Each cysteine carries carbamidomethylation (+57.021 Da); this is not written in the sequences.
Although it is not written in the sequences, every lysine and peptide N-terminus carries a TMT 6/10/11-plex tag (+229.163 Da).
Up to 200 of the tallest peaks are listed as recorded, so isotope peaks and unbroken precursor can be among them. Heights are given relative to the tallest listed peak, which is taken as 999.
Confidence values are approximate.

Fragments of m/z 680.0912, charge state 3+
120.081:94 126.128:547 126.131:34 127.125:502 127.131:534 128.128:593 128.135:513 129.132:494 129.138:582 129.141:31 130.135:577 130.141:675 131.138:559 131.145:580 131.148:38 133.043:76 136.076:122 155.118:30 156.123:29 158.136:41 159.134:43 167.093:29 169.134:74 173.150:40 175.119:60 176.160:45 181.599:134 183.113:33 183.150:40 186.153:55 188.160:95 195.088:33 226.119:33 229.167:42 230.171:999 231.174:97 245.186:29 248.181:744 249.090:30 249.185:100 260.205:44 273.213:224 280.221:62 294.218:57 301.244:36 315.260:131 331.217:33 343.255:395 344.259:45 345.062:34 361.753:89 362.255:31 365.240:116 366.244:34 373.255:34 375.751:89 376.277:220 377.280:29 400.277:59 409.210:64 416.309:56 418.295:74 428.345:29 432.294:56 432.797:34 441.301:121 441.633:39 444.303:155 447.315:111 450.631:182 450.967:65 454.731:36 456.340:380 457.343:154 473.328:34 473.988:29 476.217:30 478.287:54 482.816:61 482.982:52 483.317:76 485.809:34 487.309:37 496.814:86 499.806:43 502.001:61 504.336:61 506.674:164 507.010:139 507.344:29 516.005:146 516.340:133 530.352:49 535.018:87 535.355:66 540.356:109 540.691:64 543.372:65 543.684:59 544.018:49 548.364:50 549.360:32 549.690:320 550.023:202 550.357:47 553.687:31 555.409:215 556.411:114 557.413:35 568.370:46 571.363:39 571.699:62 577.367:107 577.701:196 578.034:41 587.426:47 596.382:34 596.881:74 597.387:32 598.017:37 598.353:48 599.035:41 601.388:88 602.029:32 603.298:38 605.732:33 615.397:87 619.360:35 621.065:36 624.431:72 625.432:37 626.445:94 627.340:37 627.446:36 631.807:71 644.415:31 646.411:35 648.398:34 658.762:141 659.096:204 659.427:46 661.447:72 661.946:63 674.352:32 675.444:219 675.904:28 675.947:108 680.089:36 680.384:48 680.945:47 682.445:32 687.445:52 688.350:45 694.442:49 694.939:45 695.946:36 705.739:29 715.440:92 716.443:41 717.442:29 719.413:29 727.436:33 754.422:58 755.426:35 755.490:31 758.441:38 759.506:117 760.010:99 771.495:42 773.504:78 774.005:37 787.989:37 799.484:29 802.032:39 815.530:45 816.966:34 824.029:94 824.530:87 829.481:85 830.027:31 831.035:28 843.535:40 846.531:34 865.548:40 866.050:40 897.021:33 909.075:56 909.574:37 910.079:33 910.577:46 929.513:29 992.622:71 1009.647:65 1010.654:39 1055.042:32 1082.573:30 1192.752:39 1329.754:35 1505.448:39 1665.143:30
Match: KYLEKPVTM[Oxidation]LL, probability 90%
PTMs: oxidation on M9 | Formula: C87[13C]12H167N16[15N]3O23S | Mass error: +0.1 ppm | Cleavages seen: 8 of 10 | Observed mass: 2037.252 Da | Stretches of unproven order: P6-V7
Labelled peaks:
126.128  reporter
126.131  reporter
127.125  reporter
127.131  reporter
128.128  reporter
128.135  reporter
129.132  reporter
129.138  reporter
129.141  reporter
130.135  reporter
130.141  reporter
131.138  reporter
131.145  reporter
131.148  reporter
136.076  immonium Y
230.171  cleaved tag
231.174  cleaved tag iso1
245.186  y2
294.218  b1²⁺
375.751  b2²⁺
432.294  b3²⁺
432.797  b3²⁺ iso1
496.814  b4²⁺
587.426  b1
658.762  precursor-CH4SO³⁺
659.096  precursor-CH4SO³⁺ iso1
659.427  precursor-CH4SO³⁺ iso2
675.444  b5²⁺
675.947  b5²⁺ iso1
680.089  precursor³⁺
773.504  b7²⁺
774.005  b7²⁺ iso1
824.029  b8²⁺
824.530  b8²⁺ iso1
992.622  b4

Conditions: The sample was obtained from Rattus norvegicus. Conditions of this sample: material: whole brain. Proteins were cut into peptides with trypsin. Setup: Orbitrap Fusion, HCD.